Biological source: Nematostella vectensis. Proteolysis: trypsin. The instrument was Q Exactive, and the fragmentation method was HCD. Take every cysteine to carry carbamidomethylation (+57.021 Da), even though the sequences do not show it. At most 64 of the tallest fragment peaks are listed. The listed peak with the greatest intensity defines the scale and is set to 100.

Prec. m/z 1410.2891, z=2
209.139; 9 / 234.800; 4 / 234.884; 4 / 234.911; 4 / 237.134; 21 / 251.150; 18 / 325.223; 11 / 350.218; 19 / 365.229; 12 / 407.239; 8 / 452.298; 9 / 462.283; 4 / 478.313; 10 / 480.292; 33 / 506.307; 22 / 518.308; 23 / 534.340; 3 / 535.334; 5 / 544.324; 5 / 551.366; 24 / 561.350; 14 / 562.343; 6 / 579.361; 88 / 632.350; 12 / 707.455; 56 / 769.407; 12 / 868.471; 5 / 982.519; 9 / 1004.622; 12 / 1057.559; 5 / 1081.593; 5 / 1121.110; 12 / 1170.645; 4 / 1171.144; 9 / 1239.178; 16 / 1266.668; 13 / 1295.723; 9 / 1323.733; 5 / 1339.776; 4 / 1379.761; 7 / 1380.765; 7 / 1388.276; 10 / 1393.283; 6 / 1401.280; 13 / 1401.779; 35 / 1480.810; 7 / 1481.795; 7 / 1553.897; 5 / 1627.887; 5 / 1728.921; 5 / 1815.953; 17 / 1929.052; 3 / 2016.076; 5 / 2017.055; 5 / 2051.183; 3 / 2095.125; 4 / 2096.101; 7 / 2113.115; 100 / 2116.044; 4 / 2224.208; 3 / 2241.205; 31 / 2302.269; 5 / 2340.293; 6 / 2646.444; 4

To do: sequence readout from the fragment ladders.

The precursor ion (m/z 1410.2891, charge 2+) has a neutral mass of 2818.564 Da.

Take water plus a proton (19.018) as the start and read the y series from the C-terminus:
y? 518.308: +499.290 = a gap of unknown composition
y? 632.350: +114.042 = N
y? 769.407: +137.057 = H
y? 868.471: +99.064 = V
y? 982.519: +114.048 = N
y? 1081.593: +99.074 = V
y? 1266.668: +185.075 = a gap consistent with A + N, or G + Q
y? 1379.761: +113.093 = L/I
y? 1480.810: +101.049 = T
y? 1627.887: +147.077 = F
y? 1728.921: +101.034 = T
y? 1815.953: +87.032 = S
y? 1929.052: +113.099 = L/I
y? 2016.076: +87.024 = S
y? 2113.115: +97.039 = P
y? 2241.205: +128.090 = K
y? 2340.293: +99.088 = V
From the final y ion to the full peptide (MH+): 479.28 = a gap of unknown composition

b fragments, read from the N-terminus, starting with one proton (1.007):
b? 480.292: +479.285 = a gap of unknown composition
b? 579.361: +99.069 = V
b? 707.455: +128.094 = K
b? 1004.622: +297.167 = a gap of unknown composition
b? 1339.776: +335.154 = a gap of unknown composition
b? 1553.897: +214.121 = a gap consistent with L/I + T
b? 2302.269: +748.372 = a gap of unknown composition
Going from the last b ion to the whole peptide (MH+ minus water): 499.29 = a gap of unknown composition

These steps get as far as [gap 479.285]VKPSLSTFTL[gap 185.075]VNVHN[gap 499.290], leaving the gaps open. Any L could be I.

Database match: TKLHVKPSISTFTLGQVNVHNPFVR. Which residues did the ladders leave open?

TKLH weighs 479.286, for the gap of 479.285.
GQ weighs 185.080, for the gap of 185.075.
PFVR weighs 499.291, for the gap of 499.290.
The peptide's calculated mass is 2818.561 Da.

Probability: 99%
Fragment assignments: 518.308 y4 | 632.350 y5 | 769.407 y6 | 868.471 y7 | 982.519 y8 | 1081.593 y9 | 1266.668 y11 | 1379.761 y12 | 1480.810 y13 | 1627.887 y14 | 1728.921 y15 | 1815.953 y16 | 1929.052 y17 | 2016.076 y18 | 2113.115 y19 | 2241.205 y20 | 1121.110 y20 2+ | 2340.293 y21 | 1170.645 y21 2+ | 1239.178 y22 2+ | 1295.723 y23 2+ | 480.292 b4 | 579.361 b5 | 707.455 b6 | 1004.622 b9 | 1339.776 b12 | 1553.897 b14 | 2051.183 b19 | 2302.269 b21 | 2095.125 y19-H2O | 2096.101 y19-NH3 | 2224.208 y20-NH3 | 325.223 b3-H2O | 462.283 b4-H2O | 561.350 b5-H2O | 562.343 b5-NH3 | 452.298 a4 | 551.366 a5 | 1401.280 parent-H2O 2+ | 1401.779 parent-NH3 2+ | 209.139 internal HV-CO | 237.134 internal HV | 251.150 internal LH | 350.218 internal LHV | 365.229 internal HVK | 478.313 internal KLHV | 1171.144 y21 2+ isotope | 1380.765 y12 isotope